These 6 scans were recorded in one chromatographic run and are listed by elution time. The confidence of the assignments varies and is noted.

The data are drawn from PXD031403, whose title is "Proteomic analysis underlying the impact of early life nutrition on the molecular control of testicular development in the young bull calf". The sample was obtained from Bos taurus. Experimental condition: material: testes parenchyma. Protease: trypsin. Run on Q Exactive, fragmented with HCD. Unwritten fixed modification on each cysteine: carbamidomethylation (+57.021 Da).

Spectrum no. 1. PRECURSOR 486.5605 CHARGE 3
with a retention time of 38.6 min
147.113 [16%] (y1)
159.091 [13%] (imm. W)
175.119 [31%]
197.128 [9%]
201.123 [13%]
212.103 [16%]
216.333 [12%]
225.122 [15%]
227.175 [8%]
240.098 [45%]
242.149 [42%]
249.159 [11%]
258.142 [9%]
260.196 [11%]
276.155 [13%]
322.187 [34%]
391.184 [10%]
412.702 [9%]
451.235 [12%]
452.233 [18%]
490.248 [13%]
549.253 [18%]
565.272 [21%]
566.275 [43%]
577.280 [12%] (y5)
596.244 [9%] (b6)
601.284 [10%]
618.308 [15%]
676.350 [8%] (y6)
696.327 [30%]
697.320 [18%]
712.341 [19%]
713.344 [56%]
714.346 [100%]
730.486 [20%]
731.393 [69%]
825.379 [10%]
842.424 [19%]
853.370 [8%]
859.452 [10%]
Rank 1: HSAEGNWVEEATK (90%)
Molecular formula: C62H92N18O23
Calculated mass: 1456.6583 Da
Precursor mass error: +1.0 ppm
Bond coverage: 4 of 12
Species: Bos taurus
Order not fixed by the main ion series: H1-N6, E9-T12

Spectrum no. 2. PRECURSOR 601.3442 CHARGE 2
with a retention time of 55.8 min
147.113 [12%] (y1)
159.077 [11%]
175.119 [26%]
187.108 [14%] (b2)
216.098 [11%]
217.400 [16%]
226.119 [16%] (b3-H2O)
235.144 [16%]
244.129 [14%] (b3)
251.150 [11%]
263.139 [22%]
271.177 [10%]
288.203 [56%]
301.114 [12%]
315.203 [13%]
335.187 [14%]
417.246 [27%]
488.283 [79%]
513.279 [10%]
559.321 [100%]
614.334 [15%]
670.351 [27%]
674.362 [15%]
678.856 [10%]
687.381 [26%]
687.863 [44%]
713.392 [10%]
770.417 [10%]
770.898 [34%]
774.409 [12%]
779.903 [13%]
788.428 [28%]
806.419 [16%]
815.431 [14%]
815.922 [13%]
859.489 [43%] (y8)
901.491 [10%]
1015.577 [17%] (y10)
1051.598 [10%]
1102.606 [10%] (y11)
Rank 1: VSGVATDIQALK (90%)
Molecular formula: C52H92N14O18
Calculated mass: 1200.6714 Da
Precursor mass error: +2.0 ppm
Bond coverage: 5 of 11
Species: Bos taurus
Order not fixed by the main ion series: A5-L11

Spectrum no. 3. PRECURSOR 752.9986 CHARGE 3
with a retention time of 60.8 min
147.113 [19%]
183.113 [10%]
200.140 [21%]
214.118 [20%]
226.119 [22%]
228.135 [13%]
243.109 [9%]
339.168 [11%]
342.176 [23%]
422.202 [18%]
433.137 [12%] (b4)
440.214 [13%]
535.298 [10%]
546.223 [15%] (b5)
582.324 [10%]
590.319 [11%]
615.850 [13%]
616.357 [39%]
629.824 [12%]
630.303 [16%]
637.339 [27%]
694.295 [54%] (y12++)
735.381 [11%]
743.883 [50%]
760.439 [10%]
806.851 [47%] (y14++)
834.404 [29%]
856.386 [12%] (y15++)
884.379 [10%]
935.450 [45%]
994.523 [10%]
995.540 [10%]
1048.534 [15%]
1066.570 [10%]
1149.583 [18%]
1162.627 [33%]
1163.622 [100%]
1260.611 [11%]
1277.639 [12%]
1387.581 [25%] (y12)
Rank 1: DGMELVPQPGDSASLCQCHR (60%); none of these (40%)

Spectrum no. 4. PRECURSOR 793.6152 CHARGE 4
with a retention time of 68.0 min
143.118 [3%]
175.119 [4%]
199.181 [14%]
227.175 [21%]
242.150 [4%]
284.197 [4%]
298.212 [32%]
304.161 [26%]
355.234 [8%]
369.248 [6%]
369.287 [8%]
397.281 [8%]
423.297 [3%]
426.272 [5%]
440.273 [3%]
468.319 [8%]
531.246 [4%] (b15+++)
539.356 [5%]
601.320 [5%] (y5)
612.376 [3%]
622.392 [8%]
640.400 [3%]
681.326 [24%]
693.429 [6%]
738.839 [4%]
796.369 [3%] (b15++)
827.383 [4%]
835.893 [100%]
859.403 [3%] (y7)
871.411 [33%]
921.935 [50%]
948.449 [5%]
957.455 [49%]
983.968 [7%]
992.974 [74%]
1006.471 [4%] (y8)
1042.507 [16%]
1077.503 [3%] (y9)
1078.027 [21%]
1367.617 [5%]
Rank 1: HFSEHPGTSQANVQAAATEMAFEEPIDEK (60%); none of these (40%)
Likely interfering peptide: LLAVAATAPPDAPNREEVFDER [z=3] - y1 175.119, b2 227.175, b3 298.212, y2 304.161, b4 397.281, b5 468.319, b6 539.356, b7 640.400

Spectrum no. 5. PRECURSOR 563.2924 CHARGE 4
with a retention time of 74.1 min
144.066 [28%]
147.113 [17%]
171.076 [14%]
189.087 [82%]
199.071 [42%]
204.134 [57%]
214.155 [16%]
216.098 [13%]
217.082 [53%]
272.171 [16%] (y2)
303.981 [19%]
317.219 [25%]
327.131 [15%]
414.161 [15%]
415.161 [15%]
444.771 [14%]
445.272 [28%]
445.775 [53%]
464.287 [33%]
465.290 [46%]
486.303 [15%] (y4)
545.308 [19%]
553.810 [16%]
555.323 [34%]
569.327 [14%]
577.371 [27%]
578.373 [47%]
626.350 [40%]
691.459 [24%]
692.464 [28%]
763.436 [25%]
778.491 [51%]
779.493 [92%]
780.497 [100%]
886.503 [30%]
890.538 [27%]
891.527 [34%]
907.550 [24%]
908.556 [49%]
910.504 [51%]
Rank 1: VTHLFDVHSLEQQTEITPR (60%); none of these (40%)

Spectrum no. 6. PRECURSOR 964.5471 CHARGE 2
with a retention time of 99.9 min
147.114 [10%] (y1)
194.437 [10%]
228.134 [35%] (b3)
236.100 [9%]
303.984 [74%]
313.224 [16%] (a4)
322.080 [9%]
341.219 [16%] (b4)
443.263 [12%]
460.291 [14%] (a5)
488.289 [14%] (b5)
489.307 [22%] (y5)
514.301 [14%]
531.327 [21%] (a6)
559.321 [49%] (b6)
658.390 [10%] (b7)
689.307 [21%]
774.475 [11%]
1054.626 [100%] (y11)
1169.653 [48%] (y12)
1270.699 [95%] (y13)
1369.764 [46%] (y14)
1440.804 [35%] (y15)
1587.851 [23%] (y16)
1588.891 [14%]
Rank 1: AGVLFAVTDPAQAVVSVGVK (90%)
Molecular formula: C88H146N22O26
Calculated mass: 1927.0779 Da
Precursor mass error: +0.9 ppm
Bond coverage: 9 of 19
Species: Bos taurus
Order not fixed by the main ion series: A1-V3, P10-V15, S16-V19